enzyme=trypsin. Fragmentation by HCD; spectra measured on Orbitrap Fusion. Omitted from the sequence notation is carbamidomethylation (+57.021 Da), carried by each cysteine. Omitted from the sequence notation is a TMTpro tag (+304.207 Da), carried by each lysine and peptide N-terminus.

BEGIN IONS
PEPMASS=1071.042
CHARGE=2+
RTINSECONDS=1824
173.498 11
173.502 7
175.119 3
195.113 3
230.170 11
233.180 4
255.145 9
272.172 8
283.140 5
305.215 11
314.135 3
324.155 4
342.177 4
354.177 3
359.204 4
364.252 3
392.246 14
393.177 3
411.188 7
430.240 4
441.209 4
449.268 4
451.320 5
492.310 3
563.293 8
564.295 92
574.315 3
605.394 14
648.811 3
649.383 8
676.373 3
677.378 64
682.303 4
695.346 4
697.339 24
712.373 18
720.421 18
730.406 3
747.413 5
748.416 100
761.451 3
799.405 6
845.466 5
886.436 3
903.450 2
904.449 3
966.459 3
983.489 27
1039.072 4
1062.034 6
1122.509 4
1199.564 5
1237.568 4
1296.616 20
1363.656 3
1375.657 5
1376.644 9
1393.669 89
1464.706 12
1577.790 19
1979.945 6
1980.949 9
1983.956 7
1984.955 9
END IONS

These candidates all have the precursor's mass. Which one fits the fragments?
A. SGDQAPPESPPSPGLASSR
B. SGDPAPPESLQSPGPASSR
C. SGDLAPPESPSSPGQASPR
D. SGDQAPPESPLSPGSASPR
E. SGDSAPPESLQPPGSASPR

The answer is SGDLAPPESPSSPGQASPR, option C.

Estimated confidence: almost certain
Fragment assignments: 175.119 (y1); 272.172 (y2); 359.204 (y3); 430.240 (y4); 712.373 (y7); 799.405 (y8); 886.436 (y9); 983.489 (y10); 1199.564 (y12); 1296.616 (y13); 648.811 (y13²⁺); 1393.669 (y14); 697.339 (y14²⁺); 1464.706 (y15); 1577.790 (y16); 392.246 (b1); 449.268 (b2); 564.295 (b3); 677.378 (b4); 748.416 (b5); 845.466 (b6); 255.145 (y2-NH3); 342.177 (y3-NH3); 695.346 (y7-NH3); 966.459 (y10-NH3); 1375.657 (y14-H2O); 1376.644 (y14-NH3); 730.406 (b5-H2O); 364.252 (a1); 649.383 (a4); 720.421 (a5); 1062.034 (prec-H2O²⁺); 195.113 (internal PP); 283.140 (internal PGQ); 314.135 (internal PES); 324.155 (internal PPE); 354.177 (internal PGQA); 411.188 (internal PPES); 441.209 (internal PGQAS); 305.215 (tag ion)